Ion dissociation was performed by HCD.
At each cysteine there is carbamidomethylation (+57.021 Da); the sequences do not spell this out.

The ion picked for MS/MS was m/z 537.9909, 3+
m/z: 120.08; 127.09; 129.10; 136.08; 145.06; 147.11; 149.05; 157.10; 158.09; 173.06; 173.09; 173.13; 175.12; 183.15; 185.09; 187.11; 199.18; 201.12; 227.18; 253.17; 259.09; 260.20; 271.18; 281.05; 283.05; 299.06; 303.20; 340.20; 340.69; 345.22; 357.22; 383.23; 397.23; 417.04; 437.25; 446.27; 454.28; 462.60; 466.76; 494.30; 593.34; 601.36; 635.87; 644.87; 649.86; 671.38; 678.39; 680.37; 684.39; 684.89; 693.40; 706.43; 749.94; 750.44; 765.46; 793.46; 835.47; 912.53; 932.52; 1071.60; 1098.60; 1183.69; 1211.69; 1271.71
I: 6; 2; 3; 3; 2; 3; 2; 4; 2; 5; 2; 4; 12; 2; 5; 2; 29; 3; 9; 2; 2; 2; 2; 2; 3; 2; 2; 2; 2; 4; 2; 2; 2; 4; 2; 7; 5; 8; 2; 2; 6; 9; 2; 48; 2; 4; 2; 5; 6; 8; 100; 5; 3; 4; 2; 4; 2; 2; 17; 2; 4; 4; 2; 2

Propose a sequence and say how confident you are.
ILPSLRPELFTGLR (firm)

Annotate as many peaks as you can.
mz,ion
693.40,y12^2+
644.87,y11^2+
199.18,a2
932.52,y8
175.12,y1
601.36,y10^2+
227.18,b2
684.89,y12-NH3^2+
462.60,y12^3+
446.27,y4
684.39,y12-H2O^2+
593.34,y5
120.08,Imm-F
706.43,y6
185.09,internal PS
454.28,internal PSLR
680.37,internal PSLRPE
157.10,internal PS-CO
345.22,y3
173.13,internal SL-CO
750.44,y13^2+ iso1
1183.69,y10-H2O
749.94,y13^2+
201.12,internal SL
1271.71,y11-NH3
357.22,internal SLR
158.09,y1-NH3
1071.60,y9-NH3
635.87,y11-H2O^2+
466.76,y8^2+
271.18,y2-NH3
835.47,y7